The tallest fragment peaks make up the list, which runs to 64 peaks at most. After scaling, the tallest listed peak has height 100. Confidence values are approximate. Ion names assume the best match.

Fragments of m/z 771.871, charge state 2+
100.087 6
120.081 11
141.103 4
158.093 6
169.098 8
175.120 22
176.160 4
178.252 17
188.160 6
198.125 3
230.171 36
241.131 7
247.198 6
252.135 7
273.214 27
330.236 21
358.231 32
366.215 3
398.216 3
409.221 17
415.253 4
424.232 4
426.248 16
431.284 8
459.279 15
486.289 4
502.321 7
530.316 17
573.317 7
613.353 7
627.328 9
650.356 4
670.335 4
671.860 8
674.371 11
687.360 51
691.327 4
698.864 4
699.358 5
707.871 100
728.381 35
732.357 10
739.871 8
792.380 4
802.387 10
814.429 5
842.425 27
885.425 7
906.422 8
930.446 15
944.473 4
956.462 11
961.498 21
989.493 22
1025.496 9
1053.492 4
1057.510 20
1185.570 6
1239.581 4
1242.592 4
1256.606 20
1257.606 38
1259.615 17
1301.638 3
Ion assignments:
- 175.120: y1
- 358.231: b1
- 459.279: b2
- 530.316: b3
- 792.380: b5
- 906.422: b6
- 1053.492: b7
- 158.093: y1-NH3
- 426.248: y4-CH4SO
- 573.317: y5-CH4SO
- 687.360: y6-CH4SO
- 802.387: y7-CH4SO
- 613.353: b4-CH4SO
- 728.381: b5-CH4SO
- 842.425: b6-CH4SO
- 989.493: b7-CH4SO
- 330.236: a1
- 431.284: a2
- 502.321: a3
- 1025.496: a7
- 739.871: prec-CH4SO²⁺
- 120.081: immonium F
- 230.171: tag ion
Candidates, best first: {"(+229.16)-QTAM(+15.99)DNFPAM(+15.99)R": 0.99}
Modified residues: a TMT 6/10/11-plex tag on the N-terminus, oxidation on M4 and oxidation on M10
Explained intensity: 45%
Bond coverage: 7 of 10
Protein: Extracellular solute-binding protein family 3 (Dhaf_2296, B8FT93)
Organism: Desulfitobacterium hafniense
Neutral mass: 1541.727 Da
Stretches of unproven order: M4-D5, P8-M10

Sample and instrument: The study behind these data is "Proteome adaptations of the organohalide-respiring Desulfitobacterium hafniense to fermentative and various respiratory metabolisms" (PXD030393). The material is from Desulfitobacterium hafniense DCB-2. Recorded for this sample: strain: DCB-2; material: cells; extract: OFF-Gel peptide fraction; fraction: 07. Digest: trypsin. Precursors were fragmented using HCD; instrument: Orbitrap Fusion Lumos.